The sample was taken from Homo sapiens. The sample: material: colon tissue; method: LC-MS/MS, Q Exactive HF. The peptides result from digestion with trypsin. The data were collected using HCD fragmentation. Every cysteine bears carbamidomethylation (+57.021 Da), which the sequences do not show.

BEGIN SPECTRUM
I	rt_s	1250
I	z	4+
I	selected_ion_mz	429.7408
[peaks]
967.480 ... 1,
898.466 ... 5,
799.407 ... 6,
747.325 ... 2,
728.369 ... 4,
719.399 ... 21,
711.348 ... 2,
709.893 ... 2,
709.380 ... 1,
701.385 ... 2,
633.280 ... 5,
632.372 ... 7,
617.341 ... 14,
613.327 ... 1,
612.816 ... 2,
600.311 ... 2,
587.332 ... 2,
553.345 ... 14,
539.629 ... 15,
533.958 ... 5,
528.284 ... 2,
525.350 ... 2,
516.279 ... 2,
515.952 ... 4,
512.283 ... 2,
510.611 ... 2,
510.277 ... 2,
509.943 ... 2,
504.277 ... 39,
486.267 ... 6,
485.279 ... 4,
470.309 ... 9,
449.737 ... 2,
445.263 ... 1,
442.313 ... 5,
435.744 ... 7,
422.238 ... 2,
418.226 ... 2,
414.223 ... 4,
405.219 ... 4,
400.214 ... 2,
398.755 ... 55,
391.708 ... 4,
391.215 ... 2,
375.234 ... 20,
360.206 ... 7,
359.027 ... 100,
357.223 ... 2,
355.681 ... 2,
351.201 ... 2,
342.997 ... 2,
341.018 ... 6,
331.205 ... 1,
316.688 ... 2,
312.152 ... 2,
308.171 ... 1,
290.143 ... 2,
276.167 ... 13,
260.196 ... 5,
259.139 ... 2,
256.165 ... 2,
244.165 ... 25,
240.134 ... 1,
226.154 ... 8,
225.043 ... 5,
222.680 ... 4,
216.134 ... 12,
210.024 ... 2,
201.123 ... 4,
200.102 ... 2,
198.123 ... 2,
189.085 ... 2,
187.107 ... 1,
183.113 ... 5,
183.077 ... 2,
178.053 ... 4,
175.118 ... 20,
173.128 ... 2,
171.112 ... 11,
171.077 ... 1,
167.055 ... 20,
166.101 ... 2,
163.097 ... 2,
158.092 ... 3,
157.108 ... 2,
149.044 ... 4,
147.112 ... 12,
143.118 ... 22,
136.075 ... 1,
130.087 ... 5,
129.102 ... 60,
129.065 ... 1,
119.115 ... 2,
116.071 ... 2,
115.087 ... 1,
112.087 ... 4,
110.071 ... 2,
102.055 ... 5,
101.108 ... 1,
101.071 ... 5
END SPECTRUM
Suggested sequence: VAQKREDAVSKEVTR - confident, 99%
Modified residues: none
Molecular formula: C71H126N24O25
Theoretical neutral mass: 1714.9326 Da
Error: +0.9 ppm
Share of listed intensity explained: 33%
Backbone bonds with an ion: 11 of 14
Protein: Translocon-associated protein subunit gamma (SSR3, Q9UNL2)
Location: 88-102
Species: Homo sapiens
Fragment matches:
175.12: y1
276.17: y2
375.23: y3
504.28: y4
632.37: y5
316.69: y5++
719.40: y6
360.21: y6++
445.26: y8++
709.38: y12++
515.95: y13+++
539.63: y14+++
171.11: b2
414.22: b7++
898.47: b8
449.74: b8++
157.11: y1-H2O
158.09: y1-NH3
259.14: y2-NH3
357.22: y3-H2O
486.27: y4-H2O
308.17: y5-NH3++
701.39: y6-H2O
351.20: y6-H2O++
405.22: b7-H2O++
143.12: a2
101.07: imm. Q
101.11: imm. K
102.06: imm. E
112.09: imm. R-NH3